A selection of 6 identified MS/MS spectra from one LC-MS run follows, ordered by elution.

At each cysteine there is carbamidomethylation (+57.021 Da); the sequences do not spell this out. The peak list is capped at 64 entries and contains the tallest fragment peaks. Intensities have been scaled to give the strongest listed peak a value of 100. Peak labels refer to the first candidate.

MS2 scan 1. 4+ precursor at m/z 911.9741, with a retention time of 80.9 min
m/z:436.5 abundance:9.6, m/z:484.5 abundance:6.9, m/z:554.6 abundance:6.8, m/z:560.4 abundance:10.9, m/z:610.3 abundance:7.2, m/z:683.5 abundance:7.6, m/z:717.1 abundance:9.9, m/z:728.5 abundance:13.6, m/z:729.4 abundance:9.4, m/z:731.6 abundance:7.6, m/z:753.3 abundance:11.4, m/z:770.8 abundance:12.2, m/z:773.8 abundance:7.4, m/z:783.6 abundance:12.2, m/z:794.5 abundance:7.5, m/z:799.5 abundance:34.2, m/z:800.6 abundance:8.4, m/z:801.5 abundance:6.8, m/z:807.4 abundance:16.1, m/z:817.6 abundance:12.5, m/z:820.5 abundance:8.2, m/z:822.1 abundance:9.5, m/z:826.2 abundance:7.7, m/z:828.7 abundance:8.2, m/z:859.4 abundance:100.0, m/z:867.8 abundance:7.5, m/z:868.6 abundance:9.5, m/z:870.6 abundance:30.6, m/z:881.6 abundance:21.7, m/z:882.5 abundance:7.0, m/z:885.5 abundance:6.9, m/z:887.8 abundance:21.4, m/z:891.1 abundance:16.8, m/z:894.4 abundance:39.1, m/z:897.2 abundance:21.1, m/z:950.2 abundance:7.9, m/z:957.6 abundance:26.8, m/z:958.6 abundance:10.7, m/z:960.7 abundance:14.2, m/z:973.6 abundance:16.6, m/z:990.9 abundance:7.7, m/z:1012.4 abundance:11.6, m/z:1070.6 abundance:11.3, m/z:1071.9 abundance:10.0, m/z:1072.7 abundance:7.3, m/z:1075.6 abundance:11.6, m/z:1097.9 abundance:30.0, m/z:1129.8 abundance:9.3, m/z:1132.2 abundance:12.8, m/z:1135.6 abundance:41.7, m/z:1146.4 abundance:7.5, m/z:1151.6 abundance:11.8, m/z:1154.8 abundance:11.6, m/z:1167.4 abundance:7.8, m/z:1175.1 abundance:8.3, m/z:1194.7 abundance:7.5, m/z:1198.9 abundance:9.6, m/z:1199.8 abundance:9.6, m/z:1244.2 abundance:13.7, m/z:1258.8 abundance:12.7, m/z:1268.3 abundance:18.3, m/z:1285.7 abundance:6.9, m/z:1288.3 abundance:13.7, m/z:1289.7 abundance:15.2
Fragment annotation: 484.5 (y4+), 728.5 (y6+ +DE), 799.5 (y7+ +A), 870.6 (y8+ +A), 957.6 (y9+ +S), 1070.6 (y10+ +I), 1198.9 (y12+ +GA), 1175.1 (b21++), 1288.3 (b24++ +VGA), 859.4 (b24+++), 973.6 (b28+++), 1097.9 (b31+++ +DEE), 1135.6 (b32+++ +I), 897.2 (b16++ or b25+++), 800.6 (y7+ iso1), 958.6 (y9+ iso1)
Proposed sequence: VAVEALHENSQK[Label:13C(6)15N(2)]VENK[Label:13C(6)15N(2)]NEIAQVGAISAADEEIGR[Label:13C(6)15N(4)], probability 90%

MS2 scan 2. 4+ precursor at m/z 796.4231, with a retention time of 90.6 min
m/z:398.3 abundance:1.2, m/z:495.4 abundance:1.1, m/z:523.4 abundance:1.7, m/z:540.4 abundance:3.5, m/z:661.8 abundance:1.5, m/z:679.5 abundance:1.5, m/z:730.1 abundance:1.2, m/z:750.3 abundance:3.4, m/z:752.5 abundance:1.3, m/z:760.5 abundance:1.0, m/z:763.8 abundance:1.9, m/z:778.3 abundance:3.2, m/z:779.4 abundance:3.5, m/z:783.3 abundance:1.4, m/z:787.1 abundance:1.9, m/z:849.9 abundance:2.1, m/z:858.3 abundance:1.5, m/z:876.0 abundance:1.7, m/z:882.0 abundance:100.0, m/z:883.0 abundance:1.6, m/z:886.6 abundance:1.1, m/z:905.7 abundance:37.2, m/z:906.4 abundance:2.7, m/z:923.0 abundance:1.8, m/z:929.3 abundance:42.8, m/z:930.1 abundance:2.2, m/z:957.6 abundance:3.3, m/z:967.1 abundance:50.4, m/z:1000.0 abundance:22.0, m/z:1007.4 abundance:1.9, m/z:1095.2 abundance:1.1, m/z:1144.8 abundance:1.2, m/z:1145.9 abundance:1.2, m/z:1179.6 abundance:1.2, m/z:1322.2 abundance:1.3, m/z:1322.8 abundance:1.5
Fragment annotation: 882.0 (y24+++), 905.7 (y25+++ +A), 929.3 (y26+++ +A), 967.1 (y27+++ +L), 1000.0 (y28+++ +V), 540.4 (b6+)
Proposed sequence: GQVLAAPGSITPHTEFK[Label:13C(6)15N(2)]AEVYVLSK[Label:13C(6)15N(2)]DEGGR[Label:13C(6)15N(4)], probability 90%

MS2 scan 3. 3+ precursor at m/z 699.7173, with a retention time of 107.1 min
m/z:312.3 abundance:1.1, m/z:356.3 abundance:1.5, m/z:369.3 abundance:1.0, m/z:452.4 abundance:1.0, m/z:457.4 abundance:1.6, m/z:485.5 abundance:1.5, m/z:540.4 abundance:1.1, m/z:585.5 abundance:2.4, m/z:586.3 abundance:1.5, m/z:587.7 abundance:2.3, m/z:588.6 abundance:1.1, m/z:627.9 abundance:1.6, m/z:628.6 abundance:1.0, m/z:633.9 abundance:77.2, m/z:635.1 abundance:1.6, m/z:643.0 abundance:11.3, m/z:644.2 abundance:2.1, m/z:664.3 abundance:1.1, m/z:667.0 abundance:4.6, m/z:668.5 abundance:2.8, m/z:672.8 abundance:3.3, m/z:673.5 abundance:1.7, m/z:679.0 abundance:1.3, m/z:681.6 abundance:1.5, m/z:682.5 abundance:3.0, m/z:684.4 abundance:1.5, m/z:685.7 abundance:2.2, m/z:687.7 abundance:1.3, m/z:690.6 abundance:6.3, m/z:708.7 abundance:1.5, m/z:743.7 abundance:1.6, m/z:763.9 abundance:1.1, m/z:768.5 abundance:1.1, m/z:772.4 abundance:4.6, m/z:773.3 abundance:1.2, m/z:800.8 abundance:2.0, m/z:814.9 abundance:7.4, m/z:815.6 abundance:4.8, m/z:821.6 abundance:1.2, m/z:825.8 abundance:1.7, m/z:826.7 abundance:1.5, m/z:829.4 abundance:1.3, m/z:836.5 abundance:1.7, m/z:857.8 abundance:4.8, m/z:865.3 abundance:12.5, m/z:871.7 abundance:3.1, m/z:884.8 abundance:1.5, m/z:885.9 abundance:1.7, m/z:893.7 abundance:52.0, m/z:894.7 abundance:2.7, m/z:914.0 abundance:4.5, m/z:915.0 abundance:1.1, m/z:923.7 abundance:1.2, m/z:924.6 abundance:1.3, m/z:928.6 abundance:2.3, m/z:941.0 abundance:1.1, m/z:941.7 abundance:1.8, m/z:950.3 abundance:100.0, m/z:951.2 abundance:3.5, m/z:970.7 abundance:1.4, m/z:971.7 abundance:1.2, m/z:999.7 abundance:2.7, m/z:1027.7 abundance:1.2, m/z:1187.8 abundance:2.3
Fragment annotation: 587.7 (y10++), 672.8 (y12++ +GL), 772.4 (y14++ +QA), 865.3 (y16++ +GQ), 893.7 (y17++ +G), 950.3 (y18++ +I), 633.9 (y18+++), 999.7 (y19++ +V), 667.0 (y19+++), 682.5 (b7+)
Proposed sequence: VVIGGQQAGLFGGPLYTFHK[Label:13C(6)15N(2)], probability 99%

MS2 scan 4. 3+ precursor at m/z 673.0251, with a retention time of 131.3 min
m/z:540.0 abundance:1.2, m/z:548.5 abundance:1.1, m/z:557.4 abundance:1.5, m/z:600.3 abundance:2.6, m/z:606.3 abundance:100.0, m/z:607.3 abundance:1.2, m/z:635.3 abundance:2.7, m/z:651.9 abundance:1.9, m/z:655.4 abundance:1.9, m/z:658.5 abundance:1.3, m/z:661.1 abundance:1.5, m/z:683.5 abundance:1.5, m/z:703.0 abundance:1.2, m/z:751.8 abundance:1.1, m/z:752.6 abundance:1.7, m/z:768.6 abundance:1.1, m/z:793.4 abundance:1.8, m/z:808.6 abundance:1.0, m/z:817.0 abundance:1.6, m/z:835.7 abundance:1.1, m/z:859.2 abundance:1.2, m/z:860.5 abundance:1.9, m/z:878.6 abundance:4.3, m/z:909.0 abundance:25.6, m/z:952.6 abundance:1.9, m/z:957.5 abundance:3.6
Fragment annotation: 909.0 (y17++), 606.3 (y17+++)
Proposed sequence: LSPSEVTAIADALGQLR[Label:13C(6)15N(4)]HE, probability 90%

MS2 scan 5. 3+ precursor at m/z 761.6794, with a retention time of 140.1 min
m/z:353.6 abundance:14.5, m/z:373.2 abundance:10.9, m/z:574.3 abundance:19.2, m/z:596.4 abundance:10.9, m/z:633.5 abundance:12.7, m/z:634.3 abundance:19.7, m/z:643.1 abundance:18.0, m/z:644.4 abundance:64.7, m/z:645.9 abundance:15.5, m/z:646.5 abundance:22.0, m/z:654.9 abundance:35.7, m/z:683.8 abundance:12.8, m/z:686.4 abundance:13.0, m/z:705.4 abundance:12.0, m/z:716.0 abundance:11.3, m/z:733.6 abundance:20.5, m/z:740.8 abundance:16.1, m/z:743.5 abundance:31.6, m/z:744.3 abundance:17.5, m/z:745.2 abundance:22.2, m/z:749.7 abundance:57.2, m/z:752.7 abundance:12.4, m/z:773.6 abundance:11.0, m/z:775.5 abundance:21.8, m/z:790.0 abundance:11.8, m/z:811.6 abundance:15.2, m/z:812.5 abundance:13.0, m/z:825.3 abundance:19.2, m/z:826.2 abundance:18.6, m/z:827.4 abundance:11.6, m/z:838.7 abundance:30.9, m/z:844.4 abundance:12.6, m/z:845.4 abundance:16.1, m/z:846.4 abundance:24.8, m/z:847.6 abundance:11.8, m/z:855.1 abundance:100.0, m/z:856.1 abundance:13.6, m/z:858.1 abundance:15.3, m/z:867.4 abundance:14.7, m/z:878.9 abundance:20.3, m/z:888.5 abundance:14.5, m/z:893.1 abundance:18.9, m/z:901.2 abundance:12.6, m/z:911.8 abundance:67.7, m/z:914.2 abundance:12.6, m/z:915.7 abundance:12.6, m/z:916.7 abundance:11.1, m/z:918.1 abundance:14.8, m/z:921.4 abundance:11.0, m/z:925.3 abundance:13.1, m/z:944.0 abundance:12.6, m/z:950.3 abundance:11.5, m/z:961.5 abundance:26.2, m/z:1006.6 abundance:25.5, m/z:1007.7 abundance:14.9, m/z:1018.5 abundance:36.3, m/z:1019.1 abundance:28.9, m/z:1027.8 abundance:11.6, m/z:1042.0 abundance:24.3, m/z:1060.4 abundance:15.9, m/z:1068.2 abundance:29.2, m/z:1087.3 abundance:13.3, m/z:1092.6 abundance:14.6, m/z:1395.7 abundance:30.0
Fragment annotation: 373.2 (y3+ +TSR[Label:13C(6)15N(4)]), 644.4 (y6+ +GDV), 775.5 (y7+ +M), 888.5 (y8+ +I), 596.4 (y11++ +MGD), 855.1 (y15++), 921.4 (y16++ +M), 1042.0 (y18++ +IE), 574.3 (b5+), 1395.7 (b12+), 1006.6 (b18++), 811.6 (b14-H2O++), 1092.6 (b9+ or y19++)
Proposed sequence: VTIEMPEEYMGDIMGDVTSR[Label:13C(6)15N(4)], probability 90%

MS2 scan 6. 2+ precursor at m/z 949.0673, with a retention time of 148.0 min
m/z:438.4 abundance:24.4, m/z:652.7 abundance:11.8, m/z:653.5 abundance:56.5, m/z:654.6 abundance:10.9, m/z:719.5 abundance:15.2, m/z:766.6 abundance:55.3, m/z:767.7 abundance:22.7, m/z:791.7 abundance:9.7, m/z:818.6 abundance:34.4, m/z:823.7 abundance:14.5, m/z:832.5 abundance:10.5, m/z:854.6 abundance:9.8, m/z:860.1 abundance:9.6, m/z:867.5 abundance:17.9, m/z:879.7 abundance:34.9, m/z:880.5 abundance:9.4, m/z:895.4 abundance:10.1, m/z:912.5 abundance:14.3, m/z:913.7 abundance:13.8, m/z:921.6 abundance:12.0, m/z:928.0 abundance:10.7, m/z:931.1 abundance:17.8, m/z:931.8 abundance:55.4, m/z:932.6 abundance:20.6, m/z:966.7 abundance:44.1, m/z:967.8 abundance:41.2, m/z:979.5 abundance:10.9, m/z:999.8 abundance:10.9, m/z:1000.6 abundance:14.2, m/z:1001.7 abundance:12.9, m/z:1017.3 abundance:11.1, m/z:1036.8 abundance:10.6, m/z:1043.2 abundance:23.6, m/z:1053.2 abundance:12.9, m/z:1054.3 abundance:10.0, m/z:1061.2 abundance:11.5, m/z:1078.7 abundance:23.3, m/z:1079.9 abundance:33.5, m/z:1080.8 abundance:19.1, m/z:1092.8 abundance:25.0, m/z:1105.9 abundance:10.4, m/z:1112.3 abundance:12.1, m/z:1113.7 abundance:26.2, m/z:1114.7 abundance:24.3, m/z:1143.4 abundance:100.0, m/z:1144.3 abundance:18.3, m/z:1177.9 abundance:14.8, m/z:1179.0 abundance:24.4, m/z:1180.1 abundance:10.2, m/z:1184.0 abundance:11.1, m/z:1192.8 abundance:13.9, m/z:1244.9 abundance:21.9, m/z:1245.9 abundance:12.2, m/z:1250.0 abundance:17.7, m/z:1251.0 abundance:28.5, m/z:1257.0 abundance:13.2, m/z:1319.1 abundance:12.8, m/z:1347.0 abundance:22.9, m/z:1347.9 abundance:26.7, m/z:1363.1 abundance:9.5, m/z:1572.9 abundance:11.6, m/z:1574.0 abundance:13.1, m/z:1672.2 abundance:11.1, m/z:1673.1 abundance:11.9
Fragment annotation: 438.4 (y4+), 653.5 (y6+ +SQ), 766.6 (y7+ +L), 879.7 (y8+ +I), 966.7 (y9+ +S), 1079.9 (y10+ +L), 1179.0 (y11+ +V), 1250.0 (y12+ +A), 1363.1 (y13+ +I), 832.5 (y16++ +TAQ), 719.5 (b7+), 818.6 (b8+ +V), 931.8 (b9+ +L), 1244.9 (b12+ +SIL), 1572.9 (b15+ +SQI), 1672.2 (b16+ +V), 1000.6 (b10-H2O+), 1113.7 (b11-H2O+), 654.6 (y6+ iso1), 767.7 (y7+ iso1), 932.6 (b9+ iso1), 1080.8 (y10+ iso1), 1180.1 (y11+ iso1), 1245.9 (b12+ iso1), 1574.0 (b15+ iso1), 1673.1 (b16+ iso1)
Proposed sequence: AYTAQIAVLSILSQIVAK[Label:13C(6)15N(2)], probability 99%

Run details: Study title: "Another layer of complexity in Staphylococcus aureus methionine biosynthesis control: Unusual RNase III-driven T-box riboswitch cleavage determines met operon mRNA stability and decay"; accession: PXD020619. The sample was prepared from Staphylococcus aureus subsp. aureus str. Newman. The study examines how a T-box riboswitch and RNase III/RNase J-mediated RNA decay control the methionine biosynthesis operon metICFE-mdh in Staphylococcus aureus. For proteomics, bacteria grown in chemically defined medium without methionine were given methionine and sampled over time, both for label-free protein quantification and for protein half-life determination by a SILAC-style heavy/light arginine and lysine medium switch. Peptides were generated by digestion with trypsin. Fragmentation was carried out by CID. The fragment scans are low resolution (about ±0.5 m/z).